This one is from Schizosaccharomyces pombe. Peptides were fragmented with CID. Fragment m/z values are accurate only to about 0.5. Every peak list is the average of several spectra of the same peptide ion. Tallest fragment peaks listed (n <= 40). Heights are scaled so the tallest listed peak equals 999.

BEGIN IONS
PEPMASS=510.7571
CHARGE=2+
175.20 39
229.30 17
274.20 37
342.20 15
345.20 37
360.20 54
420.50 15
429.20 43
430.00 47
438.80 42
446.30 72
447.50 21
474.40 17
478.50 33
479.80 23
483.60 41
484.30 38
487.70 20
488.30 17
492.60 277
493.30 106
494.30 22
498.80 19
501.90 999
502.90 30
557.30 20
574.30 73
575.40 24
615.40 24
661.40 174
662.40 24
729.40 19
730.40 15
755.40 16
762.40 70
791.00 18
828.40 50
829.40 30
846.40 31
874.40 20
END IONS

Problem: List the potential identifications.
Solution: SGNTSQTAVR 99%

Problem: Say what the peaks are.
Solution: {"precursor-H2O 2+": 501.90, "y6": 661.40, "y5": 574.30, "y4": 446.30, "y7": 762.40, "b4": 360.20, "b9-H2O": 828.40, "y8 2+": 438.80, "y1": 175.20, "y2": 274.20, "y3": 345.20, "b9": 846.40, "y6 M+1": 662.40, "b4-H2O": 342.20}

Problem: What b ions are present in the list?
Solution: b4 and b9.

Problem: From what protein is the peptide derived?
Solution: Adenylyltransferase and sulfurtransferase uba4 (uba4, Q09810), residues 360 to 369.